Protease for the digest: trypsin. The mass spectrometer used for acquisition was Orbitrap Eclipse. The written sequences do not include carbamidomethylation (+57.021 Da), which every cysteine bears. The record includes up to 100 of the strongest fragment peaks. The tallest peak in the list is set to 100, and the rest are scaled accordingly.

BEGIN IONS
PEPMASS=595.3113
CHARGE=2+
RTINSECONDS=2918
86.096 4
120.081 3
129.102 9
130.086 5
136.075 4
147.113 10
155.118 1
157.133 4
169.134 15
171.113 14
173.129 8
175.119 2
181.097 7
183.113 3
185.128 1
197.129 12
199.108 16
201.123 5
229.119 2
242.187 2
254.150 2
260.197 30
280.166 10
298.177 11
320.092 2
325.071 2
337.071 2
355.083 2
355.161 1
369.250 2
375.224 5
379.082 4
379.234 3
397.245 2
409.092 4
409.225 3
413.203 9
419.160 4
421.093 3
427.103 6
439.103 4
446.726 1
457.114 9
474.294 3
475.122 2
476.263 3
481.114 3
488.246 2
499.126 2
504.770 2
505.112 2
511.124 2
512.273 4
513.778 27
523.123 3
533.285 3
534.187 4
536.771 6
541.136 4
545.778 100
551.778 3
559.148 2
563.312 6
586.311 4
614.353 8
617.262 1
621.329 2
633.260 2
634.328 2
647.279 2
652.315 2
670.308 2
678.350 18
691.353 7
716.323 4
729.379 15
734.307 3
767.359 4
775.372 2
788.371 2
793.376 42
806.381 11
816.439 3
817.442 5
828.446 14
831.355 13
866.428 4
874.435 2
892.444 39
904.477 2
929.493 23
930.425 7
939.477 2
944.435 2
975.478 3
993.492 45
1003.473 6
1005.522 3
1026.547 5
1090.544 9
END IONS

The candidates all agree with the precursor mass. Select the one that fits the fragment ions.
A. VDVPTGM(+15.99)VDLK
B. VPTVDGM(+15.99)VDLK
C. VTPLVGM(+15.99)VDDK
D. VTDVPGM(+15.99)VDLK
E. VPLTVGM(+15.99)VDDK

B, namely VPTVDGM(+15.99)VDLK. b and y ions matched: 11 for A, 18 for B, 7 for C, 12 for D and 5 for E.

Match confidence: confident
Annotated peaks:
imm L/I 86.096
y1-H2O+ 129.102
y1-NH3+ 130.086
y1+ 147.113
a2+ 169.134
internal PT-CO 171.113
internal TV-CO 173.129
internal PT-H2O 181.097
internal TV-H2O 183.113
b2+ 197.129
internal PT 199.108
internal TV 201.123
internal DL 229.119
y2-H2O+ 242.187
y2+ 260.197
b3-H2O+ 280.166
b3+ 298.177
internal DGM(+15.99) 320.092
a4+ 369.250
y3+ 375.224
b4-H2O+ 379.234
b4+ 397.245
internal PTVD 413.203
internal VDGM(+15.99) 419.160
y8++ 446.726
y4+ 474.294
y9-H2O++ 488.246
b5+ 512.273
y10-CH4SO++ 513.778
y10-H2O++ 536.771
y10++ 545.778
parent-CH4SO++ 563.312
parent-H2O++ 586.311
y6-CH4SO+ 614.353
internal PTVDGM(+15.99) 617.262
y5+ 621.329
y6+ 678.350
b7+ 716.323
y7-CH4SO+ 729.379
y7-H2O+ 775.372
y7+ 793.376
y8-CH4SO+ 828.446
b9-CH4SO+ 866.428
y8-H2O+ 874.435
y8+ 892.444
y9-CH4SO+ 929.493
b9+ 930.425
y9-H2O+ 975.478
y9+ 993.492
y10-CH4SO+ 1026.547
y10+ 1090.544